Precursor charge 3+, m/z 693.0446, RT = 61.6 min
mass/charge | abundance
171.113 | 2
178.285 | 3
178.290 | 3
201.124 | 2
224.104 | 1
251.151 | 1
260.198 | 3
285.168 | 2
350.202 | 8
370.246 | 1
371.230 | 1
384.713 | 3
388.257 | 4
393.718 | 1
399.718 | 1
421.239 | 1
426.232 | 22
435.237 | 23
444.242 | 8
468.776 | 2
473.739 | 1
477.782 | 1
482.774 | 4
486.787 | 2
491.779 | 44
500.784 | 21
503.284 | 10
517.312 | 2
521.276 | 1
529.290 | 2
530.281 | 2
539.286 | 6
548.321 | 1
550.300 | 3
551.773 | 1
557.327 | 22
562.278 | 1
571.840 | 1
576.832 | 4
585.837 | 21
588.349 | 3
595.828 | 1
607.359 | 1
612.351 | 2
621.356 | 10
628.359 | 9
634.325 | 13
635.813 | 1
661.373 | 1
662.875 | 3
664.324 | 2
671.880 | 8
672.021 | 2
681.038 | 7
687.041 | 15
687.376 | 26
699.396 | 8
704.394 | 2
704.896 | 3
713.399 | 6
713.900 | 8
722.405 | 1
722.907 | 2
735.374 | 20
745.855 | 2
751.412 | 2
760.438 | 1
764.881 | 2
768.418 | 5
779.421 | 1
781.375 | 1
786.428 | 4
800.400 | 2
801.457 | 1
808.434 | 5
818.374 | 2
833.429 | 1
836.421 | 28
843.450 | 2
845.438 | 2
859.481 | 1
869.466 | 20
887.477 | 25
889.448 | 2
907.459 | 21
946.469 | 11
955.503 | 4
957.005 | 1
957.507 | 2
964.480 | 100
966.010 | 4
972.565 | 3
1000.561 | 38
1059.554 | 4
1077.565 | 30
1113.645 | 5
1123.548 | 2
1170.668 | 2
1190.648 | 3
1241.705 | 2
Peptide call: RQPFVASTLLGATTMDQLK
Certainty: very strong
Mods: none | Precursor mass error: +3.9 ppm | Share of listed intensity explained: 86% | Backbone bonds with an ion: 16 of 18 | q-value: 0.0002 | Source protein: Protein tas (tas, P0A9T4) | Position in protein: 298-316 | Residues the ladder does not order: R1-Q2, P3-F4
Marked peaks: y2 +LK 260.198 | y3 +Q 388.257 | y4 +D 503.284 | y5 +M 634.325 | y6 +T 735.374 | y7 +T 836.421 | y8 +A 907.459 | y9 +G 964.480 | y10 +L 1077.565 | y10 2+ 539.286 | y11 +L 1190.648 | y11 2+ 595.828 | b2 +RQ 285.168 | b4 +PF 529.290 | b5 +V 628.359 | b6 +A 699.396 | b6 2+ 350.202 | b7 +S 786.428 | b7 2+ 393.718 | b8 +T 887.477 | b8 2+ 444.242 | b9 +L 1000.561 | b9 2+ 500.784 | b10 +L 1113.645 | b10 2+ 557.327 | b11 +G 1170.668 | b11 2+ 585.837 | b12 +A 1241.705 | b12 2+ 621.356 | b13 2+ +T 671.880 | b14 2+ +T 722.405 | b16 2+ +MD 845.438 | b18 2+ +QL 966.010 | y3-H2O 370.246 | y3-NH3 371.230 | y8-H2O 889.448 | y9-H2O 946.469 | y9-H2O 2+ 473.739 | y10-H2O 1059.554 | y10-H2O 2+ 530.281 | b7-H2O 768.418 | b7-H2O 2+ 384.713 | b8-H2O 869.466 | b8-H2O 2+ 435.237 | b9-H2O 2+ 491.779 | b10-H2O 2+ 548.321 | b11-H2O 2+ 576.832 | b12-H2O 2+ 612.351 | b13-H2O 2+ 662.875 | b14-H2O 2+ 713.399 | b18-H2O 2+ 957.005 | a8 859.481 | a9 972.565 | p-H2O 3+ 687.041 | p-NH3 3+ 687.376 | int VA 171.113 | b14-H2O 2+ iso1 713.900 | b14 2+ iso1 722.907 | b18-H2O 2+ iso1 957.507

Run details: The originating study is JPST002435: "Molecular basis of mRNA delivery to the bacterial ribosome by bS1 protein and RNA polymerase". Species: Escherichia coli. The sample: fraction: peptide SEC fraction 8. The protease used was trypsin. MS instrument: Orbitrap Fusion Lumos | fragmentation: HCD.